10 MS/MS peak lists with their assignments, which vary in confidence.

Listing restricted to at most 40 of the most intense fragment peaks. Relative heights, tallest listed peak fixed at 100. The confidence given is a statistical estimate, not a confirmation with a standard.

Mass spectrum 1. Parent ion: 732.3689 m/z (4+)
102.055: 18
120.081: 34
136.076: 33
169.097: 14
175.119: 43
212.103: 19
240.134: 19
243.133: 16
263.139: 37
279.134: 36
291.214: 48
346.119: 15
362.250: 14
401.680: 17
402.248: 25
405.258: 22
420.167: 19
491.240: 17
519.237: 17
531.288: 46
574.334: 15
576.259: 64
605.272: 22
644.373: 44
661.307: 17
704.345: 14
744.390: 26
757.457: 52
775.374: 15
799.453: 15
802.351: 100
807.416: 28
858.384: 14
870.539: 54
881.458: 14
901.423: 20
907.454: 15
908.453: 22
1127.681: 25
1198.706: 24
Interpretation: [iTRAQ4plex]-DC[Carbamidomethyl]VGPEVENAC[Carbamidomethyl]ANPAAGTVILLENLR (prob. 0.99)
Theoretical neutral mass: 2925.4446 Da
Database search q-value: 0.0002
Precursor neutral mass: 2925.446 Da
Fragment annotation:
102.055: 18 "Imm-E"
120.081: 34 "?"
136.076: 33 "?"
169.097: 14 "internal PA"
175.119: 43 "y1+"
212.103: 19 "internal NP"
240.134: 19 "internal PAA"
243.133: 16 "internal LE"
263.139: 37 "?"
279.134: 36 "?"
291.214: 48 "?"
346.119: 15 "internal NAC[Carbamidomethyl]"
362.250: 14 "?"
401.680: 17 "?"
402.248: 25 "y3+"
405.258: 22 "?"
420.167: 19 "b2+"
491.240: 17 "a3+"
519.237: 17 "b3+"
531.288: 46 "y4+"
574.334: 15 "?"
576.259: 64 "b4+"
605.272: 22 "?"
644.373: 44 "y5+"
661.307: 17 "?"
704.345: 14 "?"
744.390: 26 "?"
757.457: 52 "y6+"
775.374: 15 "?"
799.453: 15 "?"
802.351: 100 "b6+"
807.416: 28 "?"
858.384: 14 "?"
870.539: 54 "y7+"
881.458: 14 "?"
901.423: 20 "b7+"
907.454: 15 "?"
908.453: 22 "?"
1127.681: 25 "y10+"
1198.706: 24 "y11+"

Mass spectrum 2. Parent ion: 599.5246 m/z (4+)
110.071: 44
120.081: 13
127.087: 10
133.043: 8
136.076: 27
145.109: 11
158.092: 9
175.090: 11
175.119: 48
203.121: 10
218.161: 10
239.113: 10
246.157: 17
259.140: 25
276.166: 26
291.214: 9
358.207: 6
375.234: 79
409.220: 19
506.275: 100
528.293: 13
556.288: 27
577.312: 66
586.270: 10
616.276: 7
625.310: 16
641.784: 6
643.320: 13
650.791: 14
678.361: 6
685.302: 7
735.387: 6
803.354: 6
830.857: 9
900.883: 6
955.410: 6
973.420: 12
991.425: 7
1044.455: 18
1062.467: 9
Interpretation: [iTRAQ4plex]-TYFSC[Carbamidomethyl]TSAHTSTGDGTAMVTR (prob. 0.99)
Theoretical neutral mass: 2394.0702 Da
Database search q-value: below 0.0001
Precursor neutral mass: 2394.069 Da
Fragment annotation:
110.071: 44 "Imm-H"
120.081: 13 "Imm-F"
127.087: 10 "?"
133.043: 8 "Imm-C(cam)"
136.076: 27 "Imm-Y"
145.109: 11 "cleaved tag"
158.092: 9 "y1-NH3+"
175.090: 11 "?"
175.119: 48 "y1+"
203.121: 10 "?"
218.161: 10 "a1+"
239.113: 10 "internal HT"
246.157: 17 "b1+"
259.140: 25 "y2-NH3+"
276.166: 26 "y2+"
291.214: 9 "?"
358.207: 6 "y3-NH3+"
375.234: 79 "y3+"
409.220: 19 "b2+"
506.275: 100 "y4+"
528.293: 13 "a3+"
556.288: 27 "b3+"
577.312: 66 "y5+"
586.270: 10 "?"
616.276: 7 "?"
625.310: 16 "b4-H2O+"
641.784: 6 "b10-H2O++"
643.320: 13 "b4+"
650.791: 14 "b10++"
678.361: 6 "y6+"
685.302: 7 "b11-H2O++"
735.387: 6 "y7+"
803.354: 6 "b5+"
830.857: 9 "b14++"
900.883: 6 "b16-H2O++"
955.410: 6 "?"
973.420: 12 "b7-H2O+"
991.425: 7 "b7+"
1044.455: 18 "b8-H2O+"
1062.467: 9 "b8+"

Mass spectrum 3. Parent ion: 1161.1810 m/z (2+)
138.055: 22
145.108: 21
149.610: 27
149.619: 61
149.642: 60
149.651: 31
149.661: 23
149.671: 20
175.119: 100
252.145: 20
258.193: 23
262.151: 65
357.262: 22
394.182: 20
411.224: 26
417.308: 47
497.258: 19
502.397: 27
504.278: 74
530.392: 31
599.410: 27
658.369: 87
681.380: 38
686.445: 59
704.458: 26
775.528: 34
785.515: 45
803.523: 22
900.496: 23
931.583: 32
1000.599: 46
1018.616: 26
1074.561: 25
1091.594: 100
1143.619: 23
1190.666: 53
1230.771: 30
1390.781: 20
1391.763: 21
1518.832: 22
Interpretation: [iTRAQ4plex]-K[iTRAQ4plex]ISSVQSIVPALEIANAHR (prob. 0.99)
Theoretical neutral mass: 2320.3470 Da
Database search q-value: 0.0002
Precursor neutral mass: 2320.347 Da
Fragment annotation:
138.055: 22 "?"
145.108: 21 "cleaved tag"
149.610: 27 "?"
149.619: 61 "?"
149.642: 60 "?"
149.651: 31 "?"
149.661: 23 "?"
149.671: 20 "?"
175.119: 100 "y1+"
252.145: 20 "?"
258.193: 23 "?"
262.151: 65 "?"
357.262: 22 "?"
394.182: 20 "internal ANAH"
411.224: 26 "internal PALE"
417.308: 47 "b1+"
497.258: 19 "y4+"
502.397: 27 "a2+"
504.278: 74 "?"
530.392: 31 "b2+"
599.410: 27 "b3-H2O+"
658.369: 87 "?"
681.380: 38 "y6+"
686.445: 59 "b4-H2O+"
704.458: 26 "b4+"
775.528: 34 "a5+"
785.515: 45 "b5-H2O+"
803.523: 22 "b5+"
900.496: 23 "?"
931.583: 32 "b6+"
1000.599: 46 "b7-H2O+"
1018.616: 26 "b7+"
1074.561: 25 "y10-NH3+"
1091.594: 100 "y10+"
1143.619: 23 "?"
1190.666: 53 "y11+"
1230.771: 30 "b9+"
1390.781: 20 "y13+"
1391.763: 21 "?"
1518.832: 22 "y14+"

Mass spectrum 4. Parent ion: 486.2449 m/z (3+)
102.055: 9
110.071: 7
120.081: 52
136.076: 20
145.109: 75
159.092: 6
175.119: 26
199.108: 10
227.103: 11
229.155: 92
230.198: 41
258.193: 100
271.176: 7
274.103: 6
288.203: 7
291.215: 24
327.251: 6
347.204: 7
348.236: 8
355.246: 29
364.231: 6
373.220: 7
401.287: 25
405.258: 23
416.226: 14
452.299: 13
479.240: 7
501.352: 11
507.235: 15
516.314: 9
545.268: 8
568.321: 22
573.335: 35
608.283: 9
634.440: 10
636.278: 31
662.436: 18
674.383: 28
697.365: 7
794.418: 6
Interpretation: [iTRAQ4plex]-TTC[Carbamidomethyl]EFTGDILR (prob. 0.99)
Theoretical neutral mass: 1455.7150 Da
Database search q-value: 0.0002
Precursor neutral mass: 1455.713 Da
Fragment annotation:
102.055: 9 "Imm-E"
110.071: 7 "?"
120.081: 52 "Imm-F"
136.076: 20 "?"
145.109: 75 "cleaved tag"
159.092: 6 "?"
175.119: 26 "y1+"
199.108: 10 "?"
227.103: 11 "?"
229.155: 92 "?"
230.198: 41 "?"
258.193: 100 "?"
271.176: 7 "y2-NH3+"
274.103: 6 "internal TGD"
288.203: 7 "y2+"
291.215: 24 "?"
327.251: 6 "?"
347.204: 7 "b2+"
348.236: 8 "?"
355.246: 29 "?"
364.231: 6 "?"
373.220: 7 "?"
401.287: 25 "y3+"
405.258: 23 "?"
416.226: 14 "?"
452.299: 13 "?"
479.240: 7 "a3+"
501.352: 11 "?"
507.235: 15 "b3+"
516.314: 9 "y4+"
545.268: 8 "?"
568.321: 22 "?"
573.335: 35 "y5+"
608.283: 9 "a4+"
634.440: 10 "?"
636.278: 31 "b4+"
662.436: 18 "?"
674.383: 28 "y6+"
697.365: 7 "?"
794.418: 6 "?"

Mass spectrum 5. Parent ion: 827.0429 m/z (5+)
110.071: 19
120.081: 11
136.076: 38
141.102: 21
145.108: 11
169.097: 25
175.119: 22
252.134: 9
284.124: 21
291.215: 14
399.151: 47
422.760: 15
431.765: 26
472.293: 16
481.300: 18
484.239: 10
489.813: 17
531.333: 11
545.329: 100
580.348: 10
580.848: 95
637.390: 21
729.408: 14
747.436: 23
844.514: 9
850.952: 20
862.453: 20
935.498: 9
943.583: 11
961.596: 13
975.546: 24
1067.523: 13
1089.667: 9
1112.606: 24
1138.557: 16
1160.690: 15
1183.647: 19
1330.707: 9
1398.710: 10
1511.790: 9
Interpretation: [iTRAQ4plex]-K[iTRAQ4plex]GSITSVQAIYVPADDLTDPAPATTFAHLDATTVLSR (prob. 0.90)
Theoretical neutral mass: 4130.1779 Da
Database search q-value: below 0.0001
Precursor neutral mass: 4130.178 Da
Fragment annotation:
110.071: 19 "Imm-H"
120.081: 11 "Imm-F"
136.076: 38 "Imm-Y"
141.102: 21 "internal PA-CO"
145.108: 11 "cleaved tag"
169.097: 25 "internal PA"
175.119: 22 "y1+"
252.134: 9 "?"
284.124: 21 "internal PAD"
291.215: 14 "?"
399.151: 47 "internal PADD"
422.760: 15 "b6-H2O++"
431.765: 26 "b6++"
472.293: 16 "b7-H2O++"
481.300: 18 "b7++"
484.239: 10 "?"
489.813: 17 "?"
531.333: 11 "?"
545.329: 100 "b8++"
580.348: 10 "?"
580.848: 95 "b9++"
637.390: 21 "b10++"
729.408: 14 "?"
747.436: 23 "y7+"
844.514: 9 "b6-H2O+"
850.952: 20 "y16++"
862.453: 20 "?"
935.498: 9 "?"
943.583: 11 "b7-H2O+"
961.596: 13 "b7+"
975.546: 24 "y9+"
1067.523: 13 "?"
1089.667: 9 "?"
1112.606: 24 "y10+"
1138.557: 16 "?"
1160.690: 15 "b9+"
1183.647: 19 "y11+"
1330.707: 9 "y12+"
1398.710: 10 "?"
1511.790: 9 "?"

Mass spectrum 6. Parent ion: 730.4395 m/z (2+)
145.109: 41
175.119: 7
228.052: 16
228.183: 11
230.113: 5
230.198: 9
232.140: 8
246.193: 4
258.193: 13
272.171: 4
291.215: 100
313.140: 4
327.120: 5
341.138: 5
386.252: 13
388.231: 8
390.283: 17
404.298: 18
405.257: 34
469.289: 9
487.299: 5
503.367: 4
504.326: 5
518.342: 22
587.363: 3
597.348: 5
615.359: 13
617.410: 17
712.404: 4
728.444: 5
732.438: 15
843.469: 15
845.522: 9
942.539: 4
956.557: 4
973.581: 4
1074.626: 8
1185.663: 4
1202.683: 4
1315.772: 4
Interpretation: [iTRAQ4plex]-IQTQIDVINK[iTRAQ4plex] (prob. 0.99)
Theoretical neutral mass: 1458.8650 Da
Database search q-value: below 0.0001
Precursor neutral mass: 1458.864 Da
Fragment annotation:
145.109: 41 "cleaved tag"
175.119: 7 "?"
228.052: 16 "?"
228.183: 11 "?"
230.113: 5 "internal QT"
230.198: 9 "a1+"
232.140: 8 "?"
246.193: 4 "?"
258.193: 13 "b1+"
272.171: 4 "?"
291.215: 100 "y1+"
313.140: 4 "?"
327.120: 5 "?"
341.138: 5 "?"
386.252: 13 "b2+"
388.231: 8 "y2-NH3+"
390.283: 17 "?"
404.298: 18 "?"
405.257: 34 "y2+"
469.289: 9 "b3-H2O+"
487.299: 5 "b3+"
503.367: 4 "?"
504.326: 5 "?"
518.342: 22 "y3+"
587.363: 3 "a4+"
597.348: 5 "b4-H2O+"
615.359: 13 "b4+"
617.410: 17 "y4+"
712.404: 4 "?"
728.444: 5 "b5+"
732.438: 15 "y5+"
843.469: 15 "b6+"
845.522: 9 "y6+"
942.539: 4 "b7+"
956.557: 4 "y7-NH3+"
973.581: 4 "y7+"
1074.626: 8 "y8+"
1185.663: 4 "y9-NH3+"
1202.683: 4 "y9+"
1315.772: 4 "?"

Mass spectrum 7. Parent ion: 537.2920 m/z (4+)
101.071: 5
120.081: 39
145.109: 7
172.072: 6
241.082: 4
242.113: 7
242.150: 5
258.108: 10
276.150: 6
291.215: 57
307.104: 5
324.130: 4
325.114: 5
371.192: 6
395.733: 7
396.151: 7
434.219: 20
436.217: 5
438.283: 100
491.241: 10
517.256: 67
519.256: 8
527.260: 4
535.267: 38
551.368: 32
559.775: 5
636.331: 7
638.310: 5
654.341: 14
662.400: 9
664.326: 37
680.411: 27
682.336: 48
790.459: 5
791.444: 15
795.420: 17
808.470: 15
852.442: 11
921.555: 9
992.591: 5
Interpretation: [iTRAQ4plex]-MASTFIGNSTAIQELFK[iTRAQ4plex] (prob. 0.50); else [iTRAQ4plex]-MSATFIGNSTAIQELFK[iTRAQ4plex] (prob. 0.35)
More than one peptide fits the precursor and some of the fragments.
Precursor neutral mass: 2145.139 Da
Fragment annotation (first sequence):
101.071: 5 "Imm-Q"
120.081: 39 "Imm-F"
145.109: 7 "cleaved tag"
172.072: 6 "internal GN"
241.082: 4 "?"
242.113: 7 "?"
242.150: 5 "internal IQ"
258.108: 10 "internal QE"
276.150: 6 "b1+"
291.215: 57 "y1+"
307.104: 5 "?"
324.130: 4 "?"
325.114: 5 "?"
371.192: 6 "internal IQE"
395.733: 7 "y5-H2O++"
396.151: 7 "?"
434.219: 20 "b3+"
436.217: 5 "?"
438.283: 100 "y2+"
491.241: 10 "?"
517.256: 67 "b4-H2O+"
519.256: 8 "?"
527.260: 4 "?"
535.267: 38 "b4+"
551.368: 32 "y3+"
559.775: 5 "?"
636.331: 7 "?"
638.310: 5 "?"
654.341: 14 "a5+"
662.400: 9 "y4-H2O+"
664.326: 37 "b5-H2O+"
680.411: 27 "y4+"
682.336: 48 "b5+"
790.459: 5 "y5-H2O+"
791.444: 15 "y5-NH3+"
795.420: 17 "b6+"
808.470: 15 "y5+"
852.442: 11 "b7+"
921.555: 9 "y6+"
992.591: 5 "y7+"

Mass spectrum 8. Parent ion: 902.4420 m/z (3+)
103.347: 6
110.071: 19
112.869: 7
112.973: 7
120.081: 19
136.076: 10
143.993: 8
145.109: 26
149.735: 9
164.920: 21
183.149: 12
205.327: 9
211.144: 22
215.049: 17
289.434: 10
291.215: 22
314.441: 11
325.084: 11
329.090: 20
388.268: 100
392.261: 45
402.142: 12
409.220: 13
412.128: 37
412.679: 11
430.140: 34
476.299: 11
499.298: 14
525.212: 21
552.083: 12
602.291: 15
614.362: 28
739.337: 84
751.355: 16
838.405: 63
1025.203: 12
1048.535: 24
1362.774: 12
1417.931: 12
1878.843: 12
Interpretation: [iTRAQ4plex]-TYNTDVPLVLMNSFNTDEDTK[iTRAQ4plex] (prob. 0.90)
Theoretical neutral mass: 2704.3145 Da
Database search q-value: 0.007
Precursor neutral mass: 2704.304 Da
Fragment annotation:
103.347: 6 "?"
110.071: 19 "?"
112.869: 7 "?"
112.973: 7 "?"
120.081: 19 "Imm-F"
136.076: 10 "Imm-Y"
143.993: 8 "?"
145.109: 26 "cleaved tag"
149.735: 9 "?"
164.920: 21 "?"
183.149: 12 "?"
205.327: 9 "?"
211.144: 22 "?"
215.049: 17 "?"
289.434: 10 "?"
291.215: 22 "y1+"
314.441: 11 "?"
325.084: 11 "?"
329.090: 20 "?"
388.268: 100 "?"
392.261: 45 "y2+"
402.142: 12 "?"
409.220: 13 "b2+"
412.128: 37 "?"
412.679: 11 "?"
430.140: 34 "?"
476.299: 11 "?"
499.298: 14 "?"
525.212: 21 "?"
552.083: 12 "?"
602.291: 15 "?"
614.362: 28 "?"
739.337: 84 "b5+"
751.355: 16 "y5+"
838.405: 63 "b6+"
1025.203: 12 "?"
1048.535: 24 "b8+"
1362.774: 12 "?"
1417.931: 12 "?"
1878.843: 12 "?"

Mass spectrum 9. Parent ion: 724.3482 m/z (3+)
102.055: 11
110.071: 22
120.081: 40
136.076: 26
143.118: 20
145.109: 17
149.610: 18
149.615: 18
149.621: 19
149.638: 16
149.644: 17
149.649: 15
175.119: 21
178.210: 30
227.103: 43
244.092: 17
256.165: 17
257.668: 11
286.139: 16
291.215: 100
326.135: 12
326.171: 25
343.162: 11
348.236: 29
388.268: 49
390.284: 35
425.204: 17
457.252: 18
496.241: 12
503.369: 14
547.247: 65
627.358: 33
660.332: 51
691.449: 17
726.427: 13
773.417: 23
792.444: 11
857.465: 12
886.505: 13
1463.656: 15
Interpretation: [Acetyl]-AGIPEVVAMDC[Carbamidomethyl]EMVGLGPQR (prob. 0.85)
Theoretical neutral mass: 2170.0221 Da
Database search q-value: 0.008
Precursor neutral mass: 2170.023 Da
Fragment annotation:
102.055: 11 "Imm-E"
110.071: 22 "?"
120.081: 40 "?"
136.076: 26 "?"
143.118: 20 "?"
145.109: 17 "?"
149.610: 18 "?"
149.615: 18 "?"
149.621: 19 "?"
149.638: 16 "?"
149.644: 17 "?"
149.649: 15 "?"
175.119: 21 "y1+"
178.210: 30 "?"
227.103: 43 "?"
244.092: 17 "?"
256.165: 17 "a3+"
257.668: 11 "?"
286.139: 16 "?"
291.215: 100 "?"
326.135: 12 "?"
326.171: 25 "?"
343.162: 11 "?"
348.236: 29 "?"
388.268: 49 "?"
390.284: 35 "?"
425.204: 17 "?"
457.252: 18 "y4+"
496.241: 12 "?"
503.369: 14 "?"
547.247: 65 "?"
627.358: 33 "y6+"
660.332: 51 "?"
691.449: 17 "?"
726.427: 13 "y7+"
773.417: 23 "?"
792.444: 11 "?"
857.465: 12 "y8+"
886.505: 13 "?"
1463.656: 15 "y13+"

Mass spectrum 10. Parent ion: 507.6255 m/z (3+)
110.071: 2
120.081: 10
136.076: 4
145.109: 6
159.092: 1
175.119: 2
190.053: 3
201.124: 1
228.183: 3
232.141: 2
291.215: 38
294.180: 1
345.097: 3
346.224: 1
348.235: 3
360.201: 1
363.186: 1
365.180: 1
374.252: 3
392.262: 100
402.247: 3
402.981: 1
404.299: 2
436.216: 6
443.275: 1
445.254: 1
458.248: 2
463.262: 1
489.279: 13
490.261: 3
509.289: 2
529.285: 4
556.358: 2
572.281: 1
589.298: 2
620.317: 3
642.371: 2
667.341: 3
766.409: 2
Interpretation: [iTRAQ4plex]-GANAALLVYDITR (prob. 0.75)
Precursor neutral mass: 1519.855 Da
Fragment annotation:
110.071: 2 "?"
120.081: 10 "?"
136.076: 4 "Imm-Y"
145.109: 6 "cleaved tag"
159.092: 1 "?"
175.119: 2 "y1+"
190.053: 3 "?"
201.124: 1 "?"
228.183: 3 "?"
232.141: 2 "?"
291.215: 38 "?"
294.180: 1 "?"
345.097: 3 "?"
346.224: 1 "?"
348.235: 3 "?"
360.201: 1 "?"
363.186: 1 "?"
365.180: 1 "?"
374.252: 3 "?"
392.262: 100 "?"
402.247: 3 "?"
402.981: 1 "?"
404.299: 2 "?"
436.216: 6 "?"
443.275: 1 "?"
445.254: 1 "?"
458.248: 2 "b4+"
463.262: 1 "?"
489.279: 13 "?"
490.261: 3 "?"
509.289: 2 "?"
529.285: 4 "b5+"
556.358: 2 "?"
572.281: 1 "?"
589.298: 2 "?"
620.317: 3 "?"
642.371: 2 "b6+"
667.341: 3 "y5+"
766.409: 2 "y6+"

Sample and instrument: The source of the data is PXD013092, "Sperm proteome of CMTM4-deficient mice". The sample under study is from Mus musculus. The sample: material: sperm; itraq mix: Cmtm4 knockout and wild type. Proteins were subjected to digestion with trypsin. Acquisition was done on Q Exactive.